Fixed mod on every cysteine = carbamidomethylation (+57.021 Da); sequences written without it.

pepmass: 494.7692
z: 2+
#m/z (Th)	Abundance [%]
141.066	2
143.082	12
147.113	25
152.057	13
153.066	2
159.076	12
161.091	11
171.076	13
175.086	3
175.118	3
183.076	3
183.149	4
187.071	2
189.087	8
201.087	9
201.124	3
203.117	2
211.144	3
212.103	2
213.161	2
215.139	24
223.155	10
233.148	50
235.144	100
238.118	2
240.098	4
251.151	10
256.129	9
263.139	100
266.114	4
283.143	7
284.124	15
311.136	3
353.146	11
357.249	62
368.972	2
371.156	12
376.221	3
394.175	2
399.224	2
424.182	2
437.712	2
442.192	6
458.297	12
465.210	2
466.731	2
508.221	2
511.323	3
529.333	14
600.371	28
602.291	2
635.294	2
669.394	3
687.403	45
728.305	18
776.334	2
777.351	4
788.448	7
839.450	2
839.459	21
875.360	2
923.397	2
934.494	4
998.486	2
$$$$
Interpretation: [Acetyl]-ASTSAATPLK
P(correct): 99%
Other contenders: none close
Modified residues: acetylation on the N-terminus
Calculated monoisotopic mass: 987.5237 Da
Explained intensity: 32%
Bond coverage: 7 of 9
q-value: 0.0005
Observed mass: 987.524 Da
Ions assigned: 147.113: y1, 357.249: y3, 458.297: y4, 529.333: y5, 600.371: y6, 687.403: y7, 788.448: y8, 201.087: b2, 511.323: y5-H2O, 669.394: y7-H2O, 183.076: b2-H2O, 284.124: b3-H2O, 371.156: b4-H2O, 442.192: b5-H2O

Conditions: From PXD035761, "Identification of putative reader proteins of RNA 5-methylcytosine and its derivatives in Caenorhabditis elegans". Species: Caenorhabditis elegans. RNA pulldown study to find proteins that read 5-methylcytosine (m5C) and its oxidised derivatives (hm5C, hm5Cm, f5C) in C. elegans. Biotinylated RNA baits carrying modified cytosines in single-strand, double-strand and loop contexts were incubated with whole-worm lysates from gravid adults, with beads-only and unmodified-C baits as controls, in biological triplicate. Experimental condition: material: whole worm lysate, RNA bait pulldown; time: gravid adult; medium: NGM plates with E. coli HB101. enzyme=trypsin. Data were collected on Q Exactive. Where isotope peaks gave a fragment's charge, it was converted to its singly charged m/z.